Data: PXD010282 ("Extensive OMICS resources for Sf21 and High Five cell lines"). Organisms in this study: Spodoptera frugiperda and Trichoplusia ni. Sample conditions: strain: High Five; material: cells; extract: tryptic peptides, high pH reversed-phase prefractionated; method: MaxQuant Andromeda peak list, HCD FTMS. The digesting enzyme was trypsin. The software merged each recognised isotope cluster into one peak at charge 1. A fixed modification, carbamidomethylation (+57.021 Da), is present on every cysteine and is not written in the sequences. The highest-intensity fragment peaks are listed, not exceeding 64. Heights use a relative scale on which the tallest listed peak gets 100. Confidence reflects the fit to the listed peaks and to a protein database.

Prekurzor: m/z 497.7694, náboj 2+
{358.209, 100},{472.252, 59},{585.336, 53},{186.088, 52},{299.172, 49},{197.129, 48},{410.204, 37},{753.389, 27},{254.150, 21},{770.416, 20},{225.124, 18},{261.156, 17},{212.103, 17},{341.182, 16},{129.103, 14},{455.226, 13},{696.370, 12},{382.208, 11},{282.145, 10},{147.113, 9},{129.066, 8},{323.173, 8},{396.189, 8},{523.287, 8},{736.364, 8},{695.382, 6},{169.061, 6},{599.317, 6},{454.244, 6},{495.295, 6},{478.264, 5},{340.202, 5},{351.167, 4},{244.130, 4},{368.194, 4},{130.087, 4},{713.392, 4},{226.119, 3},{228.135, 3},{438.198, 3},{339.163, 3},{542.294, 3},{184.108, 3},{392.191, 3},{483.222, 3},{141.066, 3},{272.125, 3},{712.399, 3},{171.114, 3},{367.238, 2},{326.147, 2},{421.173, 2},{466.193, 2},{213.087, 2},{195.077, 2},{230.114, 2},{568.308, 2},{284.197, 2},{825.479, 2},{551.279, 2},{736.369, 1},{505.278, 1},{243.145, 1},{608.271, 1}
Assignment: (-17.03)-QIGQINPNK (confidence 99%)
Modified residues: cyclisation to pyroglutamate on the N-terminus
Mass error: -0.1 ppm
Cleavages seen: 7 of 8
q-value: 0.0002
Source protein: 25S rRNA (Cytosine-C(5))-methyltransferase nop2 (LOC113505801, A0A7E5WUC3)
Observed mass: 993.524 Da
Order not shown by the fragments: Q1-I2
Assignments:
y1: 147.113
y2: 261.156
y3: 358.209
y4: 472.252
y5: 585.336
y6: 713.392
y7: 770.416
b2: 225.124
b3: 282.145
b4: 410.204
b5: 523.287
y1-18: 129.103
y1-17: 130.087
y2-18: 243.145
y2-17: 244.130
y3-17: 341.182
y4-18: 454.244
y4-17: 455.226
y5-17: 568.308
y6-17: 696.370
y7-17: 753.389
b4-18: 392.191
b5-18: 505.278
a2: 197.129
a3: 254.150
a4: 382.208
a5: 495.295
internal-IG: 171.114
internal-NP-28: 184.108
internal-GQ: 186.088
internal-NP: 212.103
internal-IN: 228.135
internal-IGQ: 299.172
internal-NPN: 326.147